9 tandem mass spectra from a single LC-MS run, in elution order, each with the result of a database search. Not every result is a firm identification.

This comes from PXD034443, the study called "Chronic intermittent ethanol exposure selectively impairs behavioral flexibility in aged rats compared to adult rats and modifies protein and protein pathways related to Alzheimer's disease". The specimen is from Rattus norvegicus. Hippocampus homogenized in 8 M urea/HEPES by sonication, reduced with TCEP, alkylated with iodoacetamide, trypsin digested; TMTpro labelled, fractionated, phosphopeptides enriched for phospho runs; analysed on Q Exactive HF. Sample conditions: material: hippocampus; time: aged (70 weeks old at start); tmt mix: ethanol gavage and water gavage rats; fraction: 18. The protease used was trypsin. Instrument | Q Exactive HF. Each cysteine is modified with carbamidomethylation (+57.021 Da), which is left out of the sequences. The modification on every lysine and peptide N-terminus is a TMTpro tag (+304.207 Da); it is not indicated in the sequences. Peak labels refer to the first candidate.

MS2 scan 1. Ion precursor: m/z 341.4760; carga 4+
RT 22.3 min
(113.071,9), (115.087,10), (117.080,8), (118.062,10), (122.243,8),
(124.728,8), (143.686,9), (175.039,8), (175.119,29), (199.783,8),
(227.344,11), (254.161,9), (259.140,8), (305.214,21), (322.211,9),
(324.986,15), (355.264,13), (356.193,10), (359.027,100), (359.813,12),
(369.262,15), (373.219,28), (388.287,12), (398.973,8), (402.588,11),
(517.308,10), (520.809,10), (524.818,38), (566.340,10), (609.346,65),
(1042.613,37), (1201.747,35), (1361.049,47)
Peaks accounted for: none
Rank 1: no peptide assigned

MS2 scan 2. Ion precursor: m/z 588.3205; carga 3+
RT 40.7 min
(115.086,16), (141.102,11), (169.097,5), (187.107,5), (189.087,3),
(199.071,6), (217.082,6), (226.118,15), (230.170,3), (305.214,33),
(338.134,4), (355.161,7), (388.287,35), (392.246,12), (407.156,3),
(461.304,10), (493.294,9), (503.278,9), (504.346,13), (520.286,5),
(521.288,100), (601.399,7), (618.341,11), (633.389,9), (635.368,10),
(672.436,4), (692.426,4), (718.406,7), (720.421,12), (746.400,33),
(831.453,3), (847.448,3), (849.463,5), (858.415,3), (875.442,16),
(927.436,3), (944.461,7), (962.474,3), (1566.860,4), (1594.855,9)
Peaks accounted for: 746.400 is y6, 392.246 is b1, 521.288 is b2, 849.463 is b5, 503.278 is b2-H2O, 831.453 is b5-H2O, 493.294 is a2, 305.214 is intact tag
Rank 1: SEARTPAANTERR 50%

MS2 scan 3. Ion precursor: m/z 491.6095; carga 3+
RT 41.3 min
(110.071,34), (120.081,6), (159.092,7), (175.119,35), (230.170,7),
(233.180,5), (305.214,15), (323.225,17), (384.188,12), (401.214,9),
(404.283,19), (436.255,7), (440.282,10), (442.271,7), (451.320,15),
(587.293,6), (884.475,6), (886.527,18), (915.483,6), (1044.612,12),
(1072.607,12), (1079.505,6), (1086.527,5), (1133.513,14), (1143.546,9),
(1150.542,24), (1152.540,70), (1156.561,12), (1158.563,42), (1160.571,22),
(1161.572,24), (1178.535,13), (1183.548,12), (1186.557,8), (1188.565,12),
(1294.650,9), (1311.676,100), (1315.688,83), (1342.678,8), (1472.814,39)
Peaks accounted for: none
Rank 1: unidentified

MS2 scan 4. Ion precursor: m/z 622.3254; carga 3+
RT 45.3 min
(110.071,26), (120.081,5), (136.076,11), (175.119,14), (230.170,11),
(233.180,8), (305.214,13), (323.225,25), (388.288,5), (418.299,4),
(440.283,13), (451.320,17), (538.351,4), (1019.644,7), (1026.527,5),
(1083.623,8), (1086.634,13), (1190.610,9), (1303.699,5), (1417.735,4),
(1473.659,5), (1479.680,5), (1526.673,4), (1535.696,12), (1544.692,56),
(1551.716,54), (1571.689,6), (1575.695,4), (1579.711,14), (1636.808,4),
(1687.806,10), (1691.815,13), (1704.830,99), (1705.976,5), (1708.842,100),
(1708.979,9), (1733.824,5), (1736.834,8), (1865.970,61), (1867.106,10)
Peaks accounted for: none
Rank 1: no peptide assigned

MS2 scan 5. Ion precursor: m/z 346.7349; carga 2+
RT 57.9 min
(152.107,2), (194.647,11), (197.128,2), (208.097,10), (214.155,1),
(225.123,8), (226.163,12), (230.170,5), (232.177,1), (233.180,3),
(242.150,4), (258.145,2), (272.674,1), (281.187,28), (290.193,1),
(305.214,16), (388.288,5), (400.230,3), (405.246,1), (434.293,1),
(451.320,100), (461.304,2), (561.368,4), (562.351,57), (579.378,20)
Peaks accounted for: none
Rank 1: no confident match

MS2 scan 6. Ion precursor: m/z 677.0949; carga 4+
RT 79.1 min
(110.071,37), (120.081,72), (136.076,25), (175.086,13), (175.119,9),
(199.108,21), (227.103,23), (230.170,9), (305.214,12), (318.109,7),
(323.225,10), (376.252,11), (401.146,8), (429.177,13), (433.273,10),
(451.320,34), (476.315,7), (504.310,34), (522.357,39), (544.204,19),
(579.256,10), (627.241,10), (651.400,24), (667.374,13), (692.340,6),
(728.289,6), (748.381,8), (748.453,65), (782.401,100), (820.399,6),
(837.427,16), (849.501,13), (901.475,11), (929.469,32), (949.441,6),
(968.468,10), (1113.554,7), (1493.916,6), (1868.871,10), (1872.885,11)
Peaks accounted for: none
Rank 1: none found

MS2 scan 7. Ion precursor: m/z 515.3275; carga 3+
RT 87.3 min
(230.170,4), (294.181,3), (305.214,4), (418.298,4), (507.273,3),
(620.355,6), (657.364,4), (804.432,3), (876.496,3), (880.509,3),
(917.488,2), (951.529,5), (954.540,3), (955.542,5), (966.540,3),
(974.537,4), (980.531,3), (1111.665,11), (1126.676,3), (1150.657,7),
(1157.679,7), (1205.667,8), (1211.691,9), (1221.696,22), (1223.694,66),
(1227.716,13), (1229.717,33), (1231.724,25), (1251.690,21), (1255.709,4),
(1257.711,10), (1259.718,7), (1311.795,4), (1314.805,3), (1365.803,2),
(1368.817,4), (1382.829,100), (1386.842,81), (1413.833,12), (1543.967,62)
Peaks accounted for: 1126.676 is y10, 418.298 is b1, 1543.967 is prec, 305.214 is intact tag
Rank 1: LLRVVERAGAR 25%

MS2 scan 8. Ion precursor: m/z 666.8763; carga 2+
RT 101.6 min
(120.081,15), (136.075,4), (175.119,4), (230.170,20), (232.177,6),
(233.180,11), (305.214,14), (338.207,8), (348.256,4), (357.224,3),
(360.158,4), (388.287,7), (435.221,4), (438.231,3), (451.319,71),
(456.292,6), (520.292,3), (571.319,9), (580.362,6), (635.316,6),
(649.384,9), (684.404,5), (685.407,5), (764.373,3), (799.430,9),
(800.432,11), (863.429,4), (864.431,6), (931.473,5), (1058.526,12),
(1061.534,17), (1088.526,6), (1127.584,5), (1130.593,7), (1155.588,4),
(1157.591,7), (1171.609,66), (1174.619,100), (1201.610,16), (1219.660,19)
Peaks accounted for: none
Rank 1: unassigned

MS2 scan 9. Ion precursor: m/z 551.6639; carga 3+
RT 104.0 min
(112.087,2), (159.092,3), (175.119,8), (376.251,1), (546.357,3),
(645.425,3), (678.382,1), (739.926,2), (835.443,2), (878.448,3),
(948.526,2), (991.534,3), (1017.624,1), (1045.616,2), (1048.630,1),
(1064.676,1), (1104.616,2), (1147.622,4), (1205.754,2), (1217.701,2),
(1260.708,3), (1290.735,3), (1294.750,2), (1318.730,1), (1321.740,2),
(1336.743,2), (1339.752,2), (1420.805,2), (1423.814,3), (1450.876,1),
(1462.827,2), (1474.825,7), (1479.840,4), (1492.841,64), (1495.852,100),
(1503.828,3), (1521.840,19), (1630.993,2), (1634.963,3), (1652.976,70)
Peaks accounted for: none
Rank 1: not identified